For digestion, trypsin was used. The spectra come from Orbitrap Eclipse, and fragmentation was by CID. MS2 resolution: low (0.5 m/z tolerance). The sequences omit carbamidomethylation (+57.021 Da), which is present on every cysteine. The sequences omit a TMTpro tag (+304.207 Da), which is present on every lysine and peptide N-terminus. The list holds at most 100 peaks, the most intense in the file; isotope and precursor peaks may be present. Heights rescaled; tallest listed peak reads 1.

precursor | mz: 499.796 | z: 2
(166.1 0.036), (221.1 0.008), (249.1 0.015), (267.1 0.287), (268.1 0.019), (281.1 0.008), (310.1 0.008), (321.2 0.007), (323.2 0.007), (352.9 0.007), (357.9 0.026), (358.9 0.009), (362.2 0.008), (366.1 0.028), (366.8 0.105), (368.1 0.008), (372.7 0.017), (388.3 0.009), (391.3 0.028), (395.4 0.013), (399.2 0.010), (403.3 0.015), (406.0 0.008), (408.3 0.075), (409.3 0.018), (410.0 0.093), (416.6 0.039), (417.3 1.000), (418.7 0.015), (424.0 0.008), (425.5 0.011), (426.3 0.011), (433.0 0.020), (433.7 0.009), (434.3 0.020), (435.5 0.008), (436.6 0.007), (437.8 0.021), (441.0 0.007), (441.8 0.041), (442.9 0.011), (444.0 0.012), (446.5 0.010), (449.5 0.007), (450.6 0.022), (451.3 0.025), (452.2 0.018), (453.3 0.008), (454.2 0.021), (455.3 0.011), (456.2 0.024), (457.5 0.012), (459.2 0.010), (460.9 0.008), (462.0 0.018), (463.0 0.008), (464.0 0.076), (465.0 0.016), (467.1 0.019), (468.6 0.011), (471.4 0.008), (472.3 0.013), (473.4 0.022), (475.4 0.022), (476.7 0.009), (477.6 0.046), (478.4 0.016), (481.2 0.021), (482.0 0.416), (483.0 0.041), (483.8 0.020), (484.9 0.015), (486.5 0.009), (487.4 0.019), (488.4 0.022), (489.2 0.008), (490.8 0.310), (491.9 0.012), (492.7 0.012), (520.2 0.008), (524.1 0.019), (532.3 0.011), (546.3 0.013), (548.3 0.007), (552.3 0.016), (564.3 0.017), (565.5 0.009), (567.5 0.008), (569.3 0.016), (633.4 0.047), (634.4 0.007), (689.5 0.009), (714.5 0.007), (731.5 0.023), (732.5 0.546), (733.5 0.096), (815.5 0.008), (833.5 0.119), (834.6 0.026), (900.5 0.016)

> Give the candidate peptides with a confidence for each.
GIGTVTF - 0.95

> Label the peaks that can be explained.
y1 +F 166.1; y2 +T 267.1; y3 +V 366.1; b2 +GI 475.4; b4 +GT 633.4; b5 +V 732.5; b6 +T 833.5; precursor-H2O(2+) 490.8; b4 M+1 634.4; b5 M+1 733.5; b6 M+1 834.6